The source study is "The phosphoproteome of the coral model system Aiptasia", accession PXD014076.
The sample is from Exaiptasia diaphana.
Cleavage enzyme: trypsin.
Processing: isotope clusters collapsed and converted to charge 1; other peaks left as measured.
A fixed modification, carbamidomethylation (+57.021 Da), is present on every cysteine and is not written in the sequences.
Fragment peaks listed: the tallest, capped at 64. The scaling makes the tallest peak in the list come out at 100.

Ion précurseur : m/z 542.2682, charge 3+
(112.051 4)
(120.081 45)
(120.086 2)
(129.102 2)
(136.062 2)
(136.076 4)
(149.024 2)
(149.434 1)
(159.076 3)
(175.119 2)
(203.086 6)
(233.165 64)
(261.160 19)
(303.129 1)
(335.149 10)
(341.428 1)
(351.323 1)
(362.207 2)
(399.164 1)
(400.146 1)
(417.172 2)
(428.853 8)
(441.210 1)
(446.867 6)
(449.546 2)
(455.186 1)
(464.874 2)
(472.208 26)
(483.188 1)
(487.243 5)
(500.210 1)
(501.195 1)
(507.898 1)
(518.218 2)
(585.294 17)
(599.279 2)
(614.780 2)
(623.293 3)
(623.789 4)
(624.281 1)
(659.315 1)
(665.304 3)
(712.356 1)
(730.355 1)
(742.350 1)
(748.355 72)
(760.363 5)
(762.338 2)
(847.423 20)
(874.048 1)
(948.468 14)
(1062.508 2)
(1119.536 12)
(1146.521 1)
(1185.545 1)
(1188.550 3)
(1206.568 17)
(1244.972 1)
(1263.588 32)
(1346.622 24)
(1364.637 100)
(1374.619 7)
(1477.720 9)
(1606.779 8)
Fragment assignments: 120.081 [imm(F)], 136.076 [imm(Y)], 159.076 [internal-TG], 175.119 [y1], 233.165 [a2], 261.160 [b2], 303.129 [internal-TGSG], 335.149 [y2], 362.207 [b3], 455.186 [y3-NH3], 472.208 [y3], 585.294 [y4], 623.293 [y11-H2O^2], 623.789 [y11-NH3^2], 659.315 [b7-H2O], 730.355 [y13-H2O^2], 748.355 [y5], 760.363 [b8-H2O], 847.423 [y6], 948.468 [y7], 1062.508 [y8], 1119.536 [y9], 1188.550 [y10-H2O], 1206.568 [y10], 1263.588 [y11], 1346.622 [y12-H2O], 1364.637 [y12], 1477.720 [y13]
Candidates:
  FLTGSGNTVYLHCR (prob. 99%)
Modifications: only the fixed ones | Molecular formula: C71H109N21O21S | Backbone bonds with an ion: 13 of 13 | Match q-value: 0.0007 | From protein: ZP domain-containing protein (A0A913X4J0) | Position in protein: 252-265 | Residues whose order the peaks leave open: none